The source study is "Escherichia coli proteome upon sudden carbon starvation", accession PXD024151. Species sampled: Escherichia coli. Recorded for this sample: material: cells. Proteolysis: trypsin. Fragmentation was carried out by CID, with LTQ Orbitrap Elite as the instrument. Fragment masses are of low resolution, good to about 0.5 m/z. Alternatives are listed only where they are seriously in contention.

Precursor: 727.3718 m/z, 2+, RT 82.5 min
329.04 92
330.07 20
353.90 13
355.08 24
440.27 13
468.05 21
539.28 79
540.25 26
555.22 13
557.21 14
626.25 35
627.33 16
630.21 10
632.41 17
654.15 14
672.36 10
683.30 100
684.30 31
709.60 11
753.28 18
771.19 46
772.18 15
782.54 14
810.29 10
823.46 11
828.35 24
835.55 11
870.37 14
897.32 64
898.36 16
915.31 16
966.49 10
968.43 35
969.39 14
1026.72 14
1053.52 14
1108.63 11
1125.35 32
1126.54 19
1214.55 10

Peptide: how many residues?
Number of residues: 15.

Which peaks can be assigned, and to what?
{"y3": 329.04, "b4-H2O": 355.08, "y9-H2O^2+": 440.27, "b5-H2O": 468.05, "y5": 539.28, "y5 isotope": 540.25, "b6": 557.21, "y6": 626.25, "y6 isotope": 627.33, "b7-H2O": 654.15, "y7": 683.30, "y7 isotope": 684.30, "b8-H2O": 753.28, "b8": 771.19, "b8 isotope": 772.18, "b9-H2O": 810.29, "b9": 828.35, "y9": 897.32, "y9 isotope": 898.36, "b10": 915.31, "y10": 968.43, "y10 isotope": 969.39, "b12": 1125.35, "b12 isotope": 1126.54}

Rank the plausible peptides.
EADGLADVGSPLPGR
Estimated confidence: 0.99
Also possible: none close